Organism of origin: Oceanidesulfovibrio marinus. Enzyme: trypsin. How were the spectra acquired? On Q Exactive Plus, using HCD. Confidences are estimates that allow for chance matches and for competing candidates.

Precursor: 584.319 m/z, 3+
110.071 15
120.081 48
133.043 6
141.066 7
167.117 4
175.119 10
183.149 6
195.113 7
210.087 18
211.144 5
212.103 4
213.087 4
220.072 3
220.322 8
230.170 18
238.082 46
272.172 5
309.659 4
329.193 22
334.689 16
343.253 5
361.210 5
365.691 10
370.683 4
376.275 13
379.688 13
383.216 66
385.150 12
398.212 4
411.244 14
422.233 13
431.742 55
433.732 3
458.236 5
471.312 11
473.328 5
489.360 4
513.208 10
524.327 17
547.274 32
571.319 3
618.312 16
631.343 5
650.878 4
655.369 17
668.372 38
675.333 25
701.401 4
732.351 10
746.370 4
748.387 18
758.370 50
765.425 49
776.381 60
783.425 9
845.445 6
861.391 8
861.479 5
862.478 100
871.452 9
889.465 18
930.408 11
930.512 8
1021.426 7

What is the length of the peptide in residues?
Number of residues: 15.

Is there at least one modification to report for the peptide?
Yes. To be listed: a TMT 6/10/11-plex tag on the N-terminus.

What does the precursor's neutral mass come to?
1749.935 Da, found by subtracting 1.00728 from the m/z and multiplying the difference by 3.

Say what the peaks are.
167.12 internal PP-28, 175.12 y1, 183.15 internal LP-28, 195.11 internal PP, 211.14 internal LP, 230.17 intact tag, 272.17 y2, 329.19 y3, 334.69 y6^2, 361.21 b1, 383.22 y7^2, 431.74 y8^2, 458.24 y4, 547.27 b3, 571.32 y5, 618.31 b4, 668.37 y6, 675.33 b5, 748.39 a6, 758.37 b6-18, 765.43 y7, 776.38 b6, 845.45 y8-17, 862.48 y8, 871.45 b7-18, 889.47 b7

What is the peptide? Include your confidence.
[+229.1629]-MADAGTLPPPLEGPR
How sure: high
Alternatives: none found

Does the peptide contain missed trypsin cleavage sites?
None present.

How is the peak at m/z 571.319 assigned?
m/z 571.319 = y5; the last 5 residues (LEGPR), charge 1+.

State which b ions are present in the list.
b1, b3, b4, b5, b6 and b7.